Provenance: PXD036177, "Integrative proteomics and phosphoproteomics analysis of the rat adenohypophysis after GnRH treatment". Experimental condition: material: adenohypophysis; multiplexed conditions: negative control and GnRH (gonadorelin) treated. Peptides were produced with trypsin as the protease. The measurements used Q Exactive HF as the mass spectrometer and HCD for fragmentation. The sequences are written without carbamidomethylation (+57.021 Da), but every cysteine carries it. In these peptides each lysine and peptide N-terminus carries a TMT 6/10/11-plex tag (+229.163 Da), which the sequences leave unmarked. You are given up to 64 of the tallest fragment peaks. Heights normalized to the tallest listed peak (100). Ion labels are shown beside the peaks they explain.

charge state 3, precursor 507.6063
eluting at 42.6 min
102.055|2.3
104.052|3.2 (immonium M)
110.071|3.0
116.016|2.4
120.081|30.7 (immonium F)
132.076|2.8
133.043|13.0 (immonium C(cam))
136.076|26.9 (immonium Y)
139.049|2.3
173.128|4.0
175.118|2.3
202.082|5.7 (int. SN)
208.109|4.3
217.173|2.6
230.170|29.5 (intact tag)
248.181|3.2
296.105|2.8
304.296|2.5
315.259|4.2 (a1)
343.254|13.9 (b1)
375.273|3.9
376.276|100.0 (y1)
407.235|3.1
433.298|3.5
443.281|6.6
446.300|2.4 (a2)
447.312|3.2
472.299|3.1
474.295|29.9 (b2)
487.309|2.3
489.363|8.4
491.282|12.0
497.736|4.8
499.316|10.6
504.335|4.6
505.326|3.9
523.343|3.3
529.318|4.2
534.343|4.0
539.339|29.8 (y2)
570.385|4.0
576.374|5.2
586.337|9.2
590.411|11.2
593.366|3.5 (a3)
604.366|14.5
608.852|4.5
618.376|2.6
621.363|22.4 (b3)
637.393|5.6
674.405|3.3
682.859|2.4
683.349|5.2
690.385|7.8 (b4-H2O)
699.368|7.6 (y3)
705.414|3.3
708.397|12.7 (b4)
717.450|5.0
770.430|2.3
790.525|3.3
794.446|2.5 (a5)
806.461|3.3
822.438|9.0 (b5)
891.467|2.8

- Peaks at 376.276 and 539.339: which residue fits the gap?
  Delta = 163.063; match: tyrosine (Y) (residue mass 163.063).

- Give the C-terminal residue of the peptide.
  K, lysine.

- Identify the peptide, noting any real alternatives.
  * LMFSNCYK [0.99]

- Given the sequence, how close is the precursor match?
  m/z calculated: 507.6050. Resulting error: +2.5 ppm.

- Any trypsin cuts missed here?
  The peptide contains none.

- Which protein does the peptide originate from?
  Bromodomain-containing protein 2 (Brd2, Q6MGA9), residues 419 to 426; it is shared, with other genes numbering 2.

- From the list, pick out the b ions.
  b1, b2, b3, b4 and b5.